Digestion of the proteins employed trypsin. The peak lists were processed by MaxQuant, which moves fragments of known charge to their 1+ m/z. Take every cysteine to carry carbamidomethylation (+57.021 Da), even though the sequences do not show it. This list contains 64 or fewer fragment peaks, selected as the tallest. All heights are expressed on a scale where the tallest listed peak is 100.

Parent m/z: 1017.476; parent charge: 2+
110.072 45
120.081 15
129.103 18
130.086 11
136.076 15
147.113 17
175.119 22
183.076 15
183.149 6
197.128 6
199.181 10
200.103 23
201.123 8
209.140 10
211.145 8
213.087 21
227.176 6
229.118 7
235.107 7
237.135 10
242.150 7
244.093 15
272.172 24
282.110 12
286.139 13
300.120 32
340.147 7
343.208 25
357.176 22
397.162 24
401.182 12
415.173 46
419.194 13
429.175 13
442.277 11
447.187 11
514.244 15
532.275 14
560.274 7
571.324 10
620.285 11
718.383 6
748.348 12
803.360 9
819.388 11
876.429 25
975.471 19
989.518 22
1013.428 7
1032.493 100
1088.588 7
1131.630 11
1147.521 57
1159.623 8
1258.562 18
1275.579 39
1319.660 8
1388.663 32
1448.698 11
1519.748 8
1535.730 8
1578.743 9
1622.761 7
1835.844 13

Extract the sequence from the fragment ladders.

The neutral mass is 2032.937 Da for the 2+ precursor at m/z 1017.476.

Reading from the C-terminal end, the y series starts at water plus a proton (19.018):
y1 175.119: +156.101 = R
y2 272.172: +97.053 = P
y3 343.208: +71.036 = A
y4 442.277: +99.069 = V
y5 571.324: +129.047 = E
y6 718.383: +147.059 = F
y8 975.471: +257.088 = a gap, perhaps C(+57.02) + P, or E + Q
y9 1032.493: +57.022 = G
y10 1147.521: +115.028 = perhaps D
y11 1275.579: +128.058 = Q
y12 1388.663: +113.084 = L/I
y13 1535.730: +147.067 = F
y14 1622.761: +87.031 = S
Subtracting the last y ion from MH+: 411.18 = residues not identified by this step

That gives [gap 411.18]SFLQ[gap 115.028]G[gap 257.088]FEVAPR; these steps do not settle the rest. L = Leu or Ile.

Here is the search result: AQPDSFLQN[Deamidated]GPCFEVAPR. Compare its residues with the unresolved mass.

411.18: AQPD, 411.175 by calculation
115.028: N[Deamidated], 115.027 by calculation
257.088: PC[Carbamidomethyl], 257.083 by calculation
Total: 2032.931 Da calculated, 2032.937 Da from the precursor.

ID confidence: near certain
Identified fragments: 120.081 = immonium F; 175.119 = y1; 183.076 = b2-NH3; 200.103 = b2; 201.123 = int EV-CO; 213.087 = int PD; 229.118 = int EV; 235.107 = int SF; 242.150 = int LQ; 244.093 = int QN[Deamidated]; 272.172 = y2; 282.110 = int PDS-H2O; 300.120 = int PDS; 343.208 = y3; 357.176 = int LQN[Deamidated]; 442.277 = y4; 447.187 = int PDSF; 560.274 = int PDSFL; 571.324 = y5; 718.383 = y6; 975.471 = y8; 1032.493 = y9; 1147.521 = y10; 1258.562 = y11-NH3; 1275.579 = y11; 1388.663 = y12; 1535.730 = y13; 1622.761 = y14